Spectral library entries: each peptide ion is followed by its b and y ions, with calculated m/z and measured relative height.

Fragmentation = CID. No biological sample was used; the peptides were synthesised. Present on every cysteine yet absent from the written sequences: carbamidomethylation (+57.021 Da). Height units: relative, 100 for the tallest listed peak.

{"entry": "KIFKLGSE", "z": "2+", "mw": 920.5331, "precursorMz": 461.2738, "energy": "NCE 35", "mz": [148.060,235.092,242.186,292.114,387.747,389.255,397.226,405.198,517.350,533.293,630.434,680.361,687.455,774.487,793.445], "intensity": [2,3,7,3,4,6,10,7,4,10,4,100,2,5,79], "ann": ["y1+","y2+","b2+","y3+","b7++","b3+","y7++","y4+","b4+","y5+","b5+","y6+","b6+","b7+","y7+"]}

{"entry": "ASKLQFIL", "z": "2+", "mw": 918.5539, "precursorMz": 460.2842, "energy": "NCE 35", "mz": [132.102,159.076,200.631,245.186,287.171,338.195,381.250,392.254,394.737,400.255,520.313,528.314,633.397,675.382,761.492,788.466,848.524], "intensity": [5,2,2,13,5,6,17,21,100,5,4,37,4,39,9,67,1], "ann": ["y1+","b2+","b4++","y2+","b3+","b6++","y6++","y3+","b7++","b4+","y4+","b5+","y5+","b6+","y6+","b7+","y7+"]}

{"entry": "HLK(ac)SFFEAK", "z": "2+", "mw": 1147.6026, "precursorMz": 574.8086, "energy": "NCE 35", "mz": [218.150,251.150,347.193,401.716,421.256,466.237,494.261,506.279,508.288,641.329,655.356,728.361,802.425,898.467,931.467,1002.504,1011.551], "intensity": [29,38,3,1,7,4,3,14,3,5,12,31,15,100,85,27,30], "ann": ["y2+","b2+","y3+","b6++","b3+","b7++","y4+","y8++","b4+","y5+","b5+","y6+","b6+","y7+","b7+","b8+","y8+"]}

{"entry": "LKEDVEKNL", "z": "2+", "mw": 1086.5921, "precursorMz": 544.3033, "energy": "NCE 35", "mz": [242.186,246.145,293.166,357.687,371.229,374.240,421.735,423.714,478.756,486.256,487.761,503.282,585.324,602.351,714.367,717.378,842.462,846.420,956.505,974.515], "intensity": [25,13,1,3,15,29,7,3,87,33,92,26,18,21,21,22,42,100,3,7], "ann": ["b2+","y2+","b5++","b6++","b3+","y3+","b7++","y7++","b8++","b4+","y8++","y4+","b5+","y5+","b6+","y6+","b7+","y7+","b8+","y8+"]}

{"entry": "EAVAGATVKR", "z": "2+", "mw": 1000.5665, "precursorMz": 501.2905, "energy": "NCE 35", "mz": [175.119,201.087,287.687,300.155,303.214,316.198,351.716,371.193,401.251,402.282,428.214,436.769,574.367,600.299,631.389,699.367,702.426,801.494,827.462], "intensity": [15,30,1,22,9,12,36,10,89,11,3,30,20,2,100,3,94,16,2], "ann": ["y1+","b2+","y5++","b3+","y2+","y6++","y7++","b4+","y8++","y3+","b5+","y9++","y5+","b7+","y6+","b8+","y7+","y8+","b9+"]}

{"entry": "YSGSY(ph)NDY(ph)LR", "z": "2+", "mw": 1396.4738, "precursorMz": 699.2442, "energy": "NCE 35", "mz": [251.103,288.203,395.156,502.170,531.233,545.686,574.196,617.713,638.186,646.260,752.229,760.303,867.256,1003.332,1090.364,1110.285,1147.386,1223.369,1234.418], "intensity": [4,8,3,3,18,9,100,33,8,18,4,26,7,17,13,2,24,3,3], "ann": ["b2+","y2+","b4+","y6++","y3+","y7++","y8++","y9++","b5+","y4+","b6+","y5+","b7+","y6+","y7+","b8+","y8+","b9+","y9+"]}

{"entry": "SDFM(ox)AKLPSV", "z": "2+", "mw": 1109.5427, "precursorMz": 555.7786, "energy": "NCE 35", "mz": [203.066,205.118,302.171,350.135,381.215,415.255,453.723,454.749,497.170,512.263,543.350,568.207,614.387,696.302,761.423,809.386,906.439,908.491,993.471], "intensity": [2,3,59,7,2,16,15,64,46,5,14,13,22,18,17,100,1,3,7], "ann": ["b2+","y2+","y3+","b3+","y7++","y4+","b8++","y8++","b4+","y9++","y5+","b5+","y6+","b6+","y7+","b7+","b8+","y8+","b9+"]}